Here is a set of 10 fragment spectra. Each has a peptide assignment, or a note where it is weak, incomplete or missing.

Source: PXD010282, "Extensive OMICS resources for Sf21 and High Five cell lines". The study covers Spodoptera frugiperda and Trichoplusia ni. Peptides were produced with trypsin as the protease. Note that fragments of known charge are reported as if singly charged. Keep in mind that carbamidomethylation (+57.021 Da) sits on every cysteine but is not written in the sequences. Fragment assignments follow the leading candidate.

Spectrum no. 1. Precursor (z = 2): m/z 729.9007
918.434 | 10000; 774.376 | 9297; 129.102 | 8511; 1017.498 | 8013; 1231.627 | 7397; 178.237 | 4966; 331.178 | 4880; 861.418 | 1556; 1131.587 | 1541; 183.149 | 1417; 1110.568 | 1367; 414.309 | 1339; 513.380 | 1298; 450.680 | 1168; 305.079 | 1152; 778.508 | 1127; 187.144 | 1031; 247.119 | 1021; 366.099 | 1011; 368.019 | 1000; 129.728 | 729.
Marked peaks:
mz,ion
774.38,y6
918.43,y8
1017.50,y9
1231.63,y11
129.10,y1-18
331.18,y2-18
Candidate peptides:
* KVTIVGSPEAQW[Oxidation]K: 35%

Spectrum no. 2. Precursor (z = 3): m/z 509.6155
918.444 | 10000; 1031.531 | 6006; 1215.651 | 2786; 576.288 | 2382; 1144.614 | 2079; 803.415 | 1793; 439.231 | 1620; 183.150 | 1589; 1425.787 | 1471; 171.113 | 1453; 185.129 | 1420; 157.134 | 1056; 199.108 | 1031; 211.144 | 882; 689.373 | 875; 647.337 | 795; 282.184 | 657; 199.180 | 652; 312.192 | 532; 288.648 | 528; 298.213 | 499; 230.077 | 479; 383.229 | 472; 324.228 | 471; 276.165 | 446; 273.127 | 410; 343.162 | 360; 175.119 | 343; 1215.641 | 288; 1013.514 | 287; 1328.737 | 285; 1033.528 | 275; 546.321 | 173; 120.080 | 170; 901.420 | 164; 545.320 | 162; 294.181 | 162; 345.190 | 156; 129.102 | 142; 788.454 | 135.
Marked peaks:
mz,ion
175.12,y1
276.17,y2
439.23,y3
576.29,y4
288.65,y4^2+
689.37,y5
345.19,y5^2+
803.42,y6
918.44,y7
1031.53,y8
1144.61,y9
1215.65,y10
1328.74,y11
1425.79,y12
199.11,b2
312.19,b3
383.23,b4
901.42,y7-17
1013.51,y8-18
294.18,b3-18
171.11,a2
157.13,int. IA-28
183.15,int. PI-28
185.13,int. IA
211.14,int. PI
230.08,int. N[Deamidated]N
298.21,int. IAL
343.16,int. IN[Deamidated]N
Candidate peptides:
* TPIALIN[Deamidated]NIHYTR: 98%

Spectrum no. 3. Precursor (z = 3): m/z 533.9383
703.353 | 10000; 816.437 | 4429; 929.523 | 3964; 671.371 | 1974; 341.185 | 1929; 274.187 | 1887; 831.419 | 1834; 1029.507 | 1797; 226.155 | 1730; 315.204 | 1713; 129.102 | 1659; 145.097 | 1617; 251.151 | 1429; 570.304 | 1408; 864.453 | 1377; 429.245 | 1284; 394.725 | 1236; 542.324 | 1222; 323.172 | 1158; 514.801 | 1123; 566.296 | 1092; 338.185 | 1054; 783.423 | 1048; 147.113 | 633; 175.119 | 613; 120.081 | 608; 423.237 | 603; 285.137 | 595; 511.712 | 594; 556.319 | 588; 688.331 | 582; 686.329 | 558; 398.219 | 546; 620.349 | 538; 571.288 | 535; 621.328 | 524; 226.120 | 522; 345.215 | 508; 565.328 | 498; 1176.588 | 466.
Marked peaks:
mz,ion
147.11,y1
315.20,y3
429.25,y4
542.32,y5
671.37,y6
831.42,y7
1029.51,y9
1176.59,y10
423.24,b4
570.30,b5
129.10,y1-18
145.10,a2
398.22,int. LHF
120.08,imm(F)
Candidate peptides:
* TALHFPTCEINPAK selected as M+1: 99%

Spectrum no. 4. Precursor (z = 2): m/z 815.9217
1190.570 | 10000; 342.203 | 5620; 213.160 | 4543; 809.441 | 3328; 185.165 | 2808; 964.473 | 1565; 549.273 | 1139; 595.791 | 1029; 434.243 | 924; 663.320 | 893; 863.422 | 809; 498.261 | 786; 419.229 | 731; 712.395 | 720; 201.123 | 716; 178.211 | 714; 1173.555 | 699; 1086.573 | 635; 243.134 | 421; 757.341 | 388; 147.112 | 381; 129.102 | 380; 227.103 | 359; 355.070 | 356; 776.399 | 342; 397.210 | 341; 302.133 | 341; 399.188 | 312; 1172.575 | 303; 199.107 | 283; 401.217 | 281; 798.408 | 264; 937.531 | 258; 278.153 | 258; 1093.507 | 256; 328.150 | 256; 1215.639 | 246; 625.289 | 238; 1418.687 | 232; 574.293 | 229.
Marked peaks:
mz,ion
147.11,y1
278.15,y2
434.24,y4
549.27,y5
663.32,y6
776.40,y7
863.42,y8
964.47,y9
1093.51,y10
1190.57,y11
595.79,y11^2+
1418.69,y13
213.16,b2
342.20,b3
129.10,y1-18
1172.58,y11-18
1173.56,y11-17
185.17,a2
199.11,int. PE-28
201.12,int. SL
227.10,int. PE
243.13,int. LE
328.15,int. PET
Candidate peptides:
* VLEVPETSLNN[Deamidated]GVMK: 99%

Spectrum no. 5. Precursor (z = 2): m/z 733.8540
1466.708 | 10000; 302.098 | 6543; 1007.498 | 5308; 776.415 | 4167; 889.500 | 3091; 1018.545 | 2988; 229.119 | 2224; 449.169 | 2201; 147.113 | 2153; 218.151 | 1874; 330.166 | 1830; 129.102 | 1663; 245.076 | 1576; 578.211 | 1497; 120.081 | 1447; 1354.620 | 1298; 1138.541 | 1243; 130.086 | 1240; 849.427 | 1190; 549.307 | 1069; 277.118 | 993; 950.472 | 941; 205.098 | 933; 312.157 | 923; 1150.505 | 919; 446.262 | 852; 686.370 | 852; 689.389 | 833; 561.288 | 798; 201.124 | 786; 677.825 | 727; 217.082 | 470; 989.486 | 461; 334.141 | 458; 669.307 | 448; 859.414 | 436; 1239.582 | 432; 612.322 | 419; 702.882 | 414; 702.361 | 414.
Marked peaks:
mz,ion
147.11,y1
218.15,y2
446.26,y4
561.29,y5
689.39,y6
776.42,y7
889.50,y8
1018.55,y9
245.08,b2
302.10,b3
449.17,b4
578.21,b5
1150.51,b10
129.10,y1-18
130.09,y1-17
201.12,y2-17
217.08,a2
1466.71,p
205.10,int. GF
229.12,int. EV
277.12,int. FE
312.16,int. EIS-18
330.17,int. EIS
334.14,int. EGF
120.08,imm(F)
Candidate peptides:
* [Formyl]-SEGFEISKDEVAK: 90%

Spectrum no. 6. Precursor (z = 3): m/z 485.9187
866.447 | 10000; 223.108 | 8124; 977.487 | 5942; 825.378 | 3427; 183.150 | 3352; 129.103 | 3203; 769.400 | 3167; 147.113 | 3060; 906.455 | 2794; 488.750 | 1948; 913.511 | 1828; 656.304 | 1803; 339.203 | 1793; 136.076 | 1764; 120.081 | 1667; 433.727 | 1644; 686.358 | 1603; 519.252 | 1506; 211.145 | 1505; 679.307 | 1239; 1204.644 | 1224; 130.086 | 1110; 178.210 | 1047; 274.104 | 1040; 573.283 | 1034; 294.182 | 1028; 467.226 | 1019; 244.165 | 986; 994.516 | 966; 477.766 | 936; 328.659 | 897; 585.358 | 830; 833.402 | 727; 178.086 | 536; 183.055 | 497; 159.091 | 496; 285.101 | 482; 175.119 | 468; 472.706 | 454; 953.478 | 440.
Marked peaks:
mz,ion
175.12,y1
519.25,y4
656.30,y5
328.66,y5^2+
769.40,y6
866.45,y7
433.73,y7^2+
994.52,y8
1204.64,y10
686.36,b6
977.49,y8-17
488.75,y8-18^2+
223.11,a2
183.15,int. PL-28
211.15,int. PL
339.20,int. PLQ
136.08,imm(Y)
Candidate peptides:
* SYPLQPIHNTER selected as M+1: 99%

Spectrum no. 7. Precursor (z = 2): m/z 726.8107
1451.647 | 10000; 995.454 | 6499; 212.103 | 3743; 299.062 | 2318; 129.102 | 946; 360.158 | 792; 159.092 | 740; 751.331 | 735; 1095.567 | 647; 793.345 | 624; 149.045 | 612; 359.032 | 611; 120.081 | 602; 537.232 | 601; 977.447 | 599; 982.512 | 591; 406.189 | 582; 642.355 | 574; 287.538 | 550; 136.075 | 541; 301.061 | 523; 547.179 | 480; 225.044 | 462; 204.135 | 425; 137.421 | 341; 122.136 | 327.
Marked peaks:
mz,ion
204.14,y2
537.23,y5
751.33,y7
995.45,y9
129.10,y1-18
977.45,y9-18
360.16,int. PFD
120.08,imm(F)
Candidate peptides:
* MDPNPFDVMSN[Deamidated]GK: 85%

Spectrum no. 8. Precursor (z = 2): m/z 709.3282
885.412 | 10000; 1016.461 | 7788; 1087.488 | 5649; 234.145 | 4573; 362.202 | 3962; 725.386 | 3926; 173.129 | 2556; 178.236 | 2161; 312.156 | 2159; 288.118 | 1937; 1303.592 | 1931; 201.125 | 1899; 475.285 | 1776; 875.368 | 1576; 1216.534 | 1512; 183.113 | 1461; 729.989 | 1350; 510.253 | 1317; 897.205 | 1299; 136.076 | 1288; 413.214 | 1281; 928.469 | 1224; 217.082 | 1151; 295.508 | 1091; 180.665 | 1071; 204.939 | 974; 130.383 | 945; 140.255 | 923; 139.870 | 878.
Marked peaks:
mz,ion
234.15,y2
362.20,y3
475.29,y4
725.39,y6
885.41,y7
1016.46,y8
1087.49,y9
1216.53,y10
201.13,b2
183.11,b2-18
312.16,b3-18
173.13,a2
217.08,int. SE
288.12,int. SEA
136.08,imm(Y)
Candidate peptides:
* LSEAMCSYIQSK selected as M+1: 99%

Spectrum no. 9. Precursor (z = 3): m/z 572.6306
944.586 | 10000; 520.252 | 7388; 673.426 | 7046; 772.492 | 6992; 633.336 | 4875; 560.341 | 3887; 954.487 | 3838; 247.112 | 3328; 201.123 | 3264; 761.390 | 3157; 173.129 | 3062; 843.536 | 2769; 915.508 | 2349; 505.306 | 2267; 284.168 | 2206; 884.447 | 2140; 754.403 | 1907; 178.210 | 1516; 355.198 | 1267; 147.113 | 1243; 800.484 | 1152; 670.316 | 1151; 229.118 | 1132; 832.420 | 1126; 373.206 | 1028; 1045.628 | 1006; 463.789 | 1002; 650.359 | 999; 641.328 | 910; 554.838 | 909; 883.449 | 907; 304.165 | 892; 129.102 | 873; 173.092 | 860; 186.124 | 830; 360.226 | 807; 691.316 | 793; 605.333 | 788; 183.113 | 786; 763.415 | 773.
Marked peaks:
mz,ion
147.11,y1
284.17,y2
641.33,y5
754.40,y6
883.45,y7
954.49,y8
520.25,b4
633.34,b5
761.39,b6
832.42,b7
129.10,y1-18
884.45,y7 M+1
Candidate peptides:
* RYAELQAELEDLHK selected as M+1: 99%

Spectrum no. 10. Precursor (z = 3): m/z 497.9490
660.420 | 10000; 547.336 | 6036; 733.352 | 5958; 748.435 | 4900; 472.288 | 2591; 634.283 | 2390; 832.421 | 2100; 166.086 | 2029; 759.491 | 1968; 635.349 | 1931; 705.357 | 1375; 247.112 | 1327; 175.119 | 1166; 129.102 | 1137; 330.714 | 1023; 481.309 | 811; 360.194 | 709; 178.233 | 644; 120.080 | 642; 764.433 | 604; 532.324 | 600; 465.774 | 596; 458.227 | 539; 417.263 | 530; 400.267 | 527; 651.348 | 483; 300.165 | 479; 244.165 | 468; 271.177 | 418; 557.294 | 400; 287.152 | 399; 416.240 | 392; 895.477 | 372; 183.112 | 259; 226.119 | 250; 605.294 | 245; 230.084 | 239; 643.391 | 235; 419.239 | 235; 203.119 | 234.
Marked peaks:
mz,ion
244.17,y2
400.27,y3
547.34,y4
660.42,y5
330.71,y5^2+
759.49,y6
634.28,b6
733.35,b7
832.42,b8
129.10,y1-18
643.39,y5-17
705.36,a7
417.26,int. LFR
458.23,int. KN[Deamidated]DV
120.08,imm(F)
Candidate peptides:
* AGFKN[Deamidated]DVVLFRPK: 90%